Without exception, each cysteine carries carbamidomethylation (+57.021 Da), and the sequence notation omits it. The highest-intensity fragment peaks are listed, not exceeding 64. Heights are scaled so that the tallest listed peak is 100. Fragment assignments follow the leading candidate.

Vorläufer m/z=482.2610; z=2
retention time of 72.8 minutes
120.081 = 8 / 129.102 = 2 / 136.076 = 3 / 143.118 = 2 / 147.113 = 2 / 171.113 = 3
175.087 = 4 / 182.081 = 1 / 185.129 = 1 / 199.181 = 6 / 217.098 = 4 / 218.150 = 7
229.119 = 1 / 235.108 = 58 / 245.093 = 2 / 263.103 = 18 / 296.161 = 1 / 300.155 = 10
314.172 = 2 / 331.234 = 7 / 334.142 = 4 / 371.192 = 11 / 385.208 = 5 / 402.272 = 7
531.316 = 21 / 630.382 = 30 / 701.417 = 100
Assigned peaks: 147.113 [y1], 218.150 [y2], 331.234 [y3], 402.272 [y4], 531.316 [y5], 630.382 [y6], 701.417 [y7], 263.103 [b2], 334.142 [b3], 129.102 [y1-H2O], 245.093 [b2-H2O], 235.108 [a2], 143.118 [AV-CO internal], 171.113 [AV internal], 185.129 [AL internal], 229.119 [VE internal], 296.161 [EAL-H2O internal], 300.155 [AVE internal], 314.172 [EAL internal], 371.192 [AVEA internal], 385.208 [EALA internal], 120.081 [F immonium]
Best match: DFAVEALAK (confident, 99%)
Mods: none | Molecular formula: C44H70N10O14 | Precursor mass error: +0.2 ppm | Explained intensity: 94% | Cleavages seen: 7 of 8 | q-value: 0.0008 | Precursor neutral mass: 962.507 Da | Specificity: one end was not made by the enzyme | Stretches of unproven order: D1-F2

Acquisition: Taxonomy: Homo sapiens. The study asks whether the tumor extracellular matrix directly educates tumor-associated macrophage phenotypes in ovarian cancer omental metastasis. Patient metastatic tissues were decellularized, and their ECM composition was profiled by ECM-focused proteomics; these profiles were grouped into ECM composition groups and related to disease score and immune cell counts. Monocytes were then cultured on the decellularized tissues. Sample details: clinical group: ovarian cancer metastasis; extract: ECM enrichment, urea solubilization, trypsin digest. The proteins had been digested by trypsin. The peptides were measured on Q Exactive.